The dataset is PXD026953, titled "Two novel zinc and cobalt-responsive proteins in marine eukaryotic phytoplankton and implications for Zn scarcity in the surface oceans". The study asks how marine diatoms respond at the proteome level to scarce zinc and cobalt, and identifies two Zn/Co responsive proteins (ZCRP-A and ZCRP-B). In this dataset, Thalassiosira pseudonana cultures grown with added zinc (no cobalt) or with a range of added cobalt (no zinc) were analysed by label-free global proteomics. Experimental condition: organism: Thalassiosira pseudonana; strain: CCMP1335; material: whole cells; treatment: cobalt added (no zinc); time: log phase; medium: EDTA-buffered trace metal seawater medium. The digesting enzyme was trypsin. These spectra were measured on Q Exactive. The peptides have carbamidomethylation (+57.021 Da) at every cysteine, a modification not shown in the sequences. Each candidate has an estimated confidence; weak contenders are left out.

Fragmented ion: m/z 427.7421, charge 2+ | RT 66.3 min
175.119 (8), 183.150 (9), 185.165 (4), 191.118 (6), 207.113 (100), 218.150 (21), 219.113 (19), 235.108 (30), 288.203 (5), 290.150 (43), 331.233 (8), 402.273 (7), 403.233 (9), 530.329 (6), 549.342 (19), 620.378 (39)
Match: AYAFALAK (very high)
Mods: none
Elemental formula: C42H63N9O10
Monoisotopic mass: 853.4698 Da
Precursor error: -0.2 ppm
Intensity explained: 91%
Bonds covered: 5 of 7
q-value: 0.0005
What each peak is:
a_2 207.113
int(AFA) 290.150
y_6 620.378
b_2 235.108
y_2 218.150
y_5 549.342
int(AF) 219.113
int(AFAL) 403.233
y_3 331.233
y_4 402.273
int(AF-28) 191.118